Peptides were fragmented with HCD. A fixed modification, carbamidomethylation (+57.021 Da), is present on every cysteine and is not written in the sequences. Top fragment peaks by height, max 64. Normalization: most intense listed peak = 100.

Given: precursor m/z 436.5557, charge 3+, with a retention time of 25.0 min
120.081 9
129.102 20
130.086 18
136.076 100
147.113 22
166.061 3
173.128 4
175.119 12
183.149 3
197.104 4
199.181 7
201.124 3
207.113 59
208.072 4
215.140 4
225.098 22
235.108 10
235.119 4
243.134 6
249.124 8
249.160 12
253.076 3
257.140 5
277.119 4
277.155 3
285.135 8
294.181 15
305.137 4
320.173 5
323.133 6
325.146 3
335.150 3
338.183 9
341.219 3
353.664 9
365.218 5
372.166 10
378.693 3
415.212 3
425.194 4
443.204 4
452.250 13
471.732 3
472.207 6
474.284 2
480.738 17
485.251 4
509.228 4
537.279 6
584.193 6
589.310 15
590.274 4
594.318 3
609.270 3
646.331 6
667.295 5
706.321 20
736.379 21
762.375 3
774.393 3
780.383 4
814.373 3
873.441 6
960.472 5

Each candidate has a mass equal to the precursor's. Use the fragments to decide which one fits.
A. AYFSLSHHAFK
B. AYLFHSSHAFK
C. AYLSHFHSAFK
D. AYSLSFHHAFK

Best fit: C

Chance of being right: 99%
Matched peaks:
y1 +K	147.11
y2 +F	294.18
y3 +A	365.22
y4 +S	452.25
y5 +H	589.31
y6 +F	736.38
y7 +H	873.44
y8 +S	960.47
y8(2+)	480.74
y9(2+) +L	537.28
b2 +AY	235.11
y1-H2O	129.10
y1-NH3	130.09
y2-NH3	277.16
y8-H2O(2+)	471.73
a2	207.11
LS-CO internal	173.13
SH-CO internal	197.10
LS internal	201.12
SH internal	225.10
HF-CO internal	257.14
HF internal	285.14
LSH-H2O internal	320.17
LSH internal	338.18
SHF internal	372.17
FHSA internal	443.20
LSHF internal	485.25
SHFH internal	509.23
F immonium	120.08
Y immonium	136.08